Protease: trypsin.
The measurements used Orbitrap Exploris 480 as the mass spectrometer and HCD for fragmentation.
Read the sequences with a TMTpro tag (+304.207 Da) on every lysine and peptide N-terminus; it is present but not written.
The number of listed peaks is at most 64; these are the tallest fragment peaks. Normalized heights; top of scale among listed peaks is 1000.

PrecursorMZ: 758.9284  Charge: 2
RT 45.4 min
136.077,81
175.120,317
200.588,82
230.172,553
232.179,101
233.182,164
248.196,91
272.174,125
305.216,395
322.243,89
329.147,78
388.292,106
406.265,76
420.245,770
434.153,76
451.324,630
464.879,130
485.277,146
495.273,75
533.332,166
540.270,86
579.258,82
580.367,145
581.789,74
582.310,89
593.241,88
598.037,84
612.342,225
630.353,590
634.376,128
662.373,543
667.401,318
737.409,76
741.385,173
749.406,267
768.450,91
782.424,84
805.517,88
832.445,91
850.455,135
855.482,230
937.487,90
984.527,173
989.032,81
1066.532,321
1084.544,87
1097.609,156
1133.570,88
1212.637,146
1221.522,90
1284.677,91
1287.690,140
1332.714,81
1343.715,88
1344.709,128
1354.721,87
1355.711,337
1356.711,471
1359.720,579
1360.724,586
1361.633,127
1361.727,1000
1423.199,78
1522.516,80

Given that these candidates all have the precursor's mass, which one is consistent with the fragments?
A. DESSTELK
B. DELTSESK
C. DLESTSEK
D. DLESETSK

Candidate C. Tally of matched b and y ions: 4 for A, 8 for B, 14 for C and 10 for D.

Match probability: 0.99
Fragment matches: 305.216 tag ion, 420.245 b_1, 451.324 y_1, 533.332 b_2, 580.367 y_2, 634.376 a_3, 662.373 b_3, 667.401 y_3, 749.406 b_4, 768.450 y_4, 832.445 b_5-H2O, 850.455 b_5, 855.482 y_5, 937.487 b_6, 984.527 y_6, 1066.532 b_7, 1097.609 y_7